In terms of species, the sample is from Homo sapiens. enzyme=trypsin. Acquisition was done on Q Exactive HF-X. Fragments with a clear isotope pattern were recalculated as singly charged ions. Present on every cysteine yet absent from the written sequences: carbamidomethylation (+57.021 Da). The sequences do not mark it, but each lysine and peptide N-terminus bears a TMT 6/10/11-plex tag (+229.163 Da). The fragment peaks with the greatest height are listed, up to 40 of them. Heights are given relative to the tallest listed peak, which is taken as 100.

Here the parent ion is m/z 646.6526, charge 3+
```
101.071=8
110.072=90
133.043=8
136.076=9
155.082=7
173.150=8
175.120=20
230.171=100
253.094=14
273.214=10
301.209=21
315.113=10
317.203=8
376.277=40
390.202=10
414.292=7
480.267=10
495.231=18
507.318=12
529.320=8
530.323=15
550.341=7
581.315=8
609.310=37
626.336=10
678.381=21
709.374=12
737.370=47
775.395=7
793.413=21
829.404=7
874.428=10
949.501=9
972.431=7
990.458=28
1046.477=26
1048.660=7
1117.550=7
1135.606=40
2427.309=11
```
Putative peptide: SYEQHN(deam)GVDGNMK (0.99)
Calculated mass: 1936.9355 Da | Explained intensity: 68% | Cleavages seen: 11 of 12 | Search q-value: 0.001 | Protein: Metastasis-associated protein MTA1 (MTA1, Q13330) | Location: 584-596 | Protein's organism: Homo sapiens | Observed mass: 1936.936 Da | Stretches of unproven order: G10-N11
Marked peaks: 101.071 Q immonium, 110.072 H immonium, 136.076 Y immonium, 230.171 intact tag, 253.094 int HN(deam), 317.203 b1, 376.277 y1, 480.267 b2, 495.231 b6++, 507.318 y2, 581.315 a3, 609.310 b3, 678.381 y4, 709.374 a4, 737.370 b4, 775.395 y5-H2O, 793.413 y5, 874.428 b5, 949.501 y7, 972.431 b6-NH3, 1046.477 b7